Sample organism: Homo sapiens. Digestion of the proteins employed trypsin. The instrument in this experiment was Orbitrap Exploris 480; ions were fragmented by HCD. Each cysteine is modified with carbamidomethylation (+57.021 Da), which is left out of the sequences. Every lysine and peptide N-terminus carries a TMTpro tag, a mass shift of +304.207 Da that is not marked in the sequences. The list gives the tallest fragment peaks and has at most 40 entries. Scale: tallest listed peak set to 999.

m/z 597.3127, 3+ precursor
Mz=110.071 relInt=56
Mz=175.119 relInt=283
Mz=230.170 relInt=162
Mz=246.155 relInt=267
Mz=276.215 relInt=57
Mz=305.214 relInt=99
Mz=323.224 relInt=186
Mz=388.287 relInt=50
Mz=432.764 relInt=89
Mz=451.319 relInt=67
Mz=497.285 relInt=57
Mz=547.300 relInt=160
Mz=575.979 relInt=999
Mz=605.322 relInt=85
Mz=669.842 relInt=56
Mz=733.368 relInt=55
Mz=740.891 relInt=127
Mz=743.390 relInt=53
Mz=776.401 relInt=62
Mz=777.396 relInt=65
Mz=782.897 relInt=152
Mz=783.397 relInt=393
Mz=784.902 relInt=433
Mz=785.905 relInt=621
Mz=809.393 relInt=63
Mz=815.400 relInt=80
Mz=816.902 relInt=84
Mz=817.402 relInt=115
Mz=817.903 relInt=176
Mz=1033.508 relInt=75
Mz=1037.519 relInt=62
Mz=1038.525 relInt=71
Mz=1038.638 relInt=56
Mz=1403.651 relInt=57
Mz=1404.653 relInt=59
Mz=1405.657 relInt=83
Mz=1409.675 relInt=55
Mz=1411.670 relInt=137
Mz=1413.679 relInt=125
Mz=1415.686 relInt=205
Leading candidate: M[+15.9949]ESEEGKEAR
Confidence: very likely, 90%
Formula: C61[13C]14H126N16[15N]4O27S | Calculated mass: 1788.9173 Da | Mass error: -0.6 ppm | Explained intensity: 32% | Source protein: Protein PML (PML, P29590) | Protein positions: 491-500 | Taxon: Homo sapiens | Neutral mass: 1788.916 Da | Residues whose order the peaks leave open: S3-E4, G6-E8
Labelled peaks:
175.119,y1
246.155,y2
305.214,cleaved tag
432.764,y5(2+)
497.285,y6(2+)
575.979,precursor-CH4SO(3+)
605.322,y8(2+)
669.842,y9(2+)
733.368,b4-CH4SO